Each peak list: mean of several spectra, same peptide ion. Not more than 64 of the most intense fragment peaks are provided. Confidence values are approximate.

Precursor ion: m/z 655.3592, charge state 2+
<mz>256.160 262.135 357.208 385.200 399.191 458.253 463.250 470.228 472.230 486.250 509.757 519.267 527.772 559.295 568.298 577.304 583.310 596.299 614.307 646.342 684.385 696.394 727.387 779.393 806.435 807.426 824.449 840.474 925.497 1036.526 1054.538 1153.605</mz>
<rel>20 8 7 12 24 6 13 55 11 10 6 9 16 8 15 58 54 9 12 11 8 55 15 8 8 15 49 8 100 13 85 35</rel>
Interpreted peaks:
y2: 262.14
y3: 399.19
y4: 470.23
y5: 583.31
y6: 696.39
y7: 824.45
y8: 925.50
y8^2: 463.25
y9: 1054.54
y9^2: 527.77
y10: 1153.61
y10^2: 577.30
b3: 256.16
b4: 385.20
b5: 486.25
b6: 614.31
b7: 727.39
b8: 840.47
y7-H2O: 806.44
y7-NH3: 807.43
y9-H2O: 1036.53
y10-H2O^2: 568.30
b6-H2O: 596.30
a4: 357.21
a5: 458.25
p-H2O^2: 646.34
internal-ETQL: 472.23
Suggested sequence: GVVETQLIAHDK
Est. probability: 99%
Modified residues: none; Calculated mass: 1308.7038 Da; Matched intensity: 95%; Bonds covered: 9 of 11

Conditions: Organism(s): Zea mays. Peptides were fragmented with CID.